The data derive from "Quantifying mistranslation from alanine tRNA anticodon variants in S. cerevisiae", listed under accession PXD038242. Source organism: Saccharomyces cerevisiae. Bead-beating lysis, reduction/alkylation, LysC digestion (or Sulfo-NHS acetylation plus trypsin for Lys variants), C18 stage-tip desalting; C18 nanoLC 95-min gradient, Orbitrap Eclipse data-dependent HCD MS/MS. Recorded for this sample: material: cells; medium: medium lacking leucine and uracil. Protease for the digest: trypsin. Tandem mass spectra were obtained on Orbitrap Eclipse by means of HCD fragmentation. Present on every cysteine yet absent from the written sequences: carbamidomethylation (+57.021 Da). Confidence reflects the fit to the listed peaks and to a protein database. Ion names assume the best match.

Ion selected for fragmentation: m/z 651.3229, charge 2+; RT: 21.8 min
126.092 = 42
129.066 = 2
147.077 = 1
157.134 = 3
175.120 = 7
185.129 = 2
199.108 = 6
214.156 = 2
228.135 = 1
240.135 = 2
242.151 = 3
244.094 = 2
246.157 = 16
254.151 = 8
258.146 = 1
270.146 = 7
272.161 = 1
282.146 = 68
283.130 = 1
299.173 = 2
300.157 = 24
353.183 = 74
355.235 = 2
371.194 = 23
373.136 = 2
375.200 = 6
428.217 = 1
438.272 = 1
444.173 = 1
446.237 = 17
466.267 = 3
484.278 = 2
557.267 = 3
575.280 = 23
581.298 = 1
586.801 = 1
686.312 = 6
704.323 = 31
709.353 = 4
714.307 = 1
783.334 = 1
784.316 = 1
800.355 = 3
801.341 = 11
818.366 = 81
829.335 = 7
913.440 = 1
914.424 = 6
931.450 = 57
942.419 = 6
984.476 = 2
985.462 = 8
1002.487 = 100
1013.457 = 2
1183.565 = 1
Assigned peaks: 1002.487 (y9) | 818.366 (y7) | 353.183 (b3-H2O) | 282.146 (b2-H2O) | 931.450 (y8) | 126.092 (immonium K(ac)-NH3) | 704.323 (y6) | 300.157 (b2) | 575.280 (y5) | 371.194 (b3) | 446.237 (y4) | 246.157 (y2) | 801.341 (y7-NH3) | 985.462 (y9-NH3) | 175.120 (y1) | 914.424 (y8-NH3) | 686.312 (y6-H2O) | 375.200 (y3) | 709.353 (b6-H2O) | 466.267 (b4-H2O) | 242.151 (K(ac)A internal) | 557.267 (y5-H2O) | 800.355 (y7-H2O) | 157.134 (AL-CO internal) | 984.476 (y9-H2O) | 214.156 (K(ac)A-CO internal) | 244.094 (NE internal) | 355.235 (K(ac)AL internal) | 299.173 (ALN internal) | 373.136 (NEE internal) | 484.278 (b4) | 185.129 (AL internal) | 913.440 (y8-H2O) | 586.801 (y10^2) | 228.135 (LN internal) | 272.161 (a2) | 283.130 (b2-NH3) | 428.217 (ALNE internal) | 581.298 (b5-NH3) | 444.173 (NEEA internal)
Ranking:
- EK(ac)ALNEEAEAR (prob. 0.99)
Modifications: acetylation on K2
Molecular formula: C53H88N16O22
Monoisotopic mass: 1300.6259 Da
Bond coverage: 10 of 10
From protein: Large ribosomal subunit protein eL19A (RPL19A, P0CX82)
Residues: 152-162
Measured neutral mass: 1300.631 Da